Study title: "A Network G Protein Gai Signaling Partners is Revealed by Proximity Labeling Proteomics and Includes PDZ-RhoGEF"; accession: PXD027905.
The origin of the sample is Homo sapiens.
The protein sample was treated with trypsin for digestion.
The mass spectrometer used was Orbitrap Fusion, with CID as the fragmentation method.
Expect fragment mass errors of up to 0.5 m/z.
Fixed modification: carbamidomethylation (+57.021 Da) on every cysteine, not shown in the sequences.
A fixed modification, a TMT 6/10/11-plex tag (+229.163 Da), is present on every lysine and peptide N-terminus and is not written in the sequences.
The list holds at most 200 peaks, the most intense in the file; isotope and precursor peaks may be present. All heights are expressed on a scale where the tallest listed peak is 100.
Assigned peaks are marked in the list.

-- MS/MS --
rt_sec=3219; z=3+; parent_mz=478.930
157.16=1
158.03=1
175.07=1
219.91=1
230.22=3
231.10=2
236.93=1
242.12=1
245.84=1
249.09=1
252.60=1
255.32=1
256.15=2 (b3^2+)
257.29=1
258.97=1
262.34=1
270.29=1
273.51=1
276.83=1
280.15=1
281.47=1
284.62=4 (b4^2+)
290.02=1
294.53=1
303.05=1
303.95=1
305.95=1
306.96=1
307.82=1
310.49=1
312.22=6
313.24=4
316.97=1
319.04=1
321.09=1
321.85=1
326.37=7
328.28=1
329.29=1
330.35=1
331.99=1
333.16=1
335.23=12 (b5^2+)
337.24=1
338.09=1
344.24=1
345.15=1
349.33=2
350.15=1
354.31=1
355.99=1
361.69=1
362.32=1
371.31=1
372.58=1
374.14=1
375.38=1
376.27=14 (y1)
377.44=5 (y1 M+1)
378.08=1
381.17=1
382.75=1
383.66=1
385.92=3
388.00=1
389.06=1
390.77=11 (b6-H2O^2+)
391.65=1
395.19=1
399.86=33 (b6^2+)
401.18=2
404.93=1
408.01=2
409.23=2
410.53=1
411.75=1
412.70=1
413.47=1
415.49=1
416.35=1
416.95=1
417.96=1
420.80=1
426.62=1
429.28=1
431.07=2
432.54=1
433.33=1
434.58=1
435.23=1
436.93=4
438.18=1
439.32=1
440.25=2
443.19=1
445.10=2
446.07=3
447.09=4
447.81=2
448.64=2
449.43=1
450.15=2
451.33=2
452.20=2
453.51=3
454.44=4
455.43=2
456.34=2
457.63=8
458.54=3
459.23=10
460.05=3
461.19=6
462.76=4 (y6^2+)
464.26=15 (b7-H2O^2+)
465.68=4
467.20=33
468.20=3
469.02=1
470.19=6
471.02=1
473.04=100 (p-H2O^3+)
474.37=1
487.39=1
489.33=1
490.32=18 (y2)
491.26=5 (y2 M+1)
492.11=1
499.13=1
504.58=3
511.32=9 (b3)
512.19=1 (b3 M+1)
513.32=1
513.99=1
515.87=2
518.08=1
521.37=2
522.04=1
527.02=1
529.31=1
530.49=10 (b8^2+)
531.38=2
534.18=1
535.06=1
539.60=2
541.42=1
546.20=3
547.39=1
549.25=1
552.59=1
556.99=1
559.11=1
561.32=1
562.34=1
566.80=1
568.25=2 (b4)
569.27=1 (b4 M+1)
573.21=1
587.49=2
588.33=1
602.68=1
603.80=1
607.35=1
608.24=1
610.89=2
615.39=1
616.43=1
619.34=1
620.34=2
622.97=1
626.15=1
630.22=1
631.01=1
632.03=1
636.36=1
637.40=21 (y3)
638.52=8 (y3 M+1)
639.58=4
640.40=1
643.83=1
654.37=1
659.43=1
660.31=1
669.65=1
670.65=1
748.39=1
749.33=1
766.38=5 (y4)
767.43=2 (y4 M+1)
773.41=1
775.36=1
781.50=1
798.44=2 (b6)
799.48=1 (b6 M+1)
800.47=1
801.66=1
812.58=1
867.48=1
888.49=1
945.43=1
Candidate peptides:
1. SGHGTEFNK: secure
Chemical formula: C57[13C]8H101N15[15N]2O19 | Calculated monoisotopic mass: 1433.7669 Da | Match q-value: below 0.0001 | Protein: Zinc finger protein 638 (ZNF638, Q14966) | Protein positions: 585-593 | Taxon: Homo sapiens